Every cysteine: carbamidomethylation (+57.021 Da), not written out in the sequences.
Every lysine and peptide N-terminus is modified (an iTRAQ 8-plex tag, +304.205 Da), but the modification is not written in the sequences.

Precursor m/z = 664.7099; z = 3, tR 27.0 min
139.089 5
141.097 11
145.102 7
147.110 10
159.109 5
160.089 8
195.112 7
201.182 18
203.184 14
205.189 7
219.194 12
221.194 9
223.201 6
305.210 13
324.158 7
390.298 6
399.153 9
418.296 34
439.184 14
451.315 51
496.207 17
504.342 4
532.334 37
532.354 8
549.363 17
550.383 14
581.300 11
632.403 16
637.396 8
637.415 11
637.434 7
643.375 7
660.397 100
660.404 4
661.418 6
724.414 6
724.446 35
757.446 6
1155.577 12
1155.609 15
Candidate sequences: {"LNQPPEDGISSVK": 0.99}
Mods: only the fixed ones | Calculated monoisotopic mass: 1991.1149 Da | Share of listed intensity explained: 58% | Bonds covered: 9 of 12 | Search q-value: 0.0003 | Protein match: Mitotic checkpoint protein BUB3 (Bub3, Q9WVA3) | Location: 9-21 | Organism: Mus musculus
Assignments: [(195.112, "int(PP)"), (305.210, "tag ion"), (390.298, "a1"), (418.296, "b1"), (451.315, "y1"), (504.342, "a2"), (532.334, "b2"), (550.383, "y2"), (632.403, "a3"), (637.415, "y3"), (660.397, "b3"), (724.446, "y4"), (757.446, "b4"), (1155.577, "b8")]

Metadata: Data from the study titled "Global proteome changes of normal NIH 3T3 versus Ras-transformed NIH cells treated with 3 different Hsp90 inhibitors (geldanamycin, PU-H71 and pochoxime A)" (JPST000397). The biological material was derived from Mus musculus. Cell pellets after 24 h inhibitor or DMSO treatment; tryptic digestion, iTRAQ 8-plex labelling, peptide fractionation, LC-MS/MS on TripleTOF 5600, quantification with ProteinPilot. The sample: material: cultured fibroblast cells; time: 24 h treatment; medium: DMEM with 10% fetal bovine serum; mixed in run: normal NIH-3T3 and Ras-transformed NIH-3T3 cells treated with vehicle (DMSO), geldanamycin, PU-H71 or pochoxime A. Enzyme used for proteolysis: trypsin. MS instrument: TripleTOF 5600.